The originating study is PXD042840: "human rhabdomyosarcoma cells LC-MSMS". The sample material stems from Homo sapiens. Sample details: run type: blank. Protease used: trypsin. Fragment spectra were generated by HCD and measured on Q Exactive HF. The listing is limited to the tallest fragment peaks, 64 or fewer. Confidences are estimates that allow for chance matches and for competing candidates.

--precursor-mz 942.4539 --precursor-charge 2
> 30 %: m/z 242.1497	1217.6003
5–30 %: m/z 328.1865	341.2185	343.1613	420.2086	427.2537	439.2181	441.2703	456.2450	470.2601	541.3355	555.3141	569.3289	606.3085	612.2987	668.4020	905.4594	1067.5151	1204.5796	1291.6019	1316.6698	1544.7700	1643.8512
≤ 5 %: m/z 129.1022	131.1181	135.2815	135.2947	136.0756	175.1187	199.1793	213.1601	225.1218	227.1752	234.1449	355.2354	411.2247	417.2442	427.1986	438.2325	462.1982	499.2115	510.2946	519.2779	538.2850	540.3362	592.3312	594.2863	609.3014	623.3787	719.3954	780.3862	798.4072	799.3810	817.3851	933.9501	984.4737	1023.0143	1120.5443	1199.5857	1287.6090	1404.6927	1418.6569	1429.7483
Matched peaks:
175.1187  y1 +R
417.2442  y3 +LE
1067.5151  y8
1204.5796  y9 +H
1291.6019  y10 +S
1404.6927  y11 +L
817.3851  b8
462.1982  b5-H2O
799.3810  b8-H2O
136.0756  immonium Y
Top hit: SAYSALSHPYFQDLER
Reliability: 85%
Not ruled out: another sequence or form (confidence 15%)
Modified residues: none
Theoretical neutral mass: 1882.8850 Da
Precursor mass error: +4.4 ppm
Bond coverage: 6 of 15
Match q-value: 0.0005
Species: Homo sapiens
Measured neutral mass: 1882.893 Da
Residues whose order the peaks leave open: S1-A5, P9-D13, L14-E15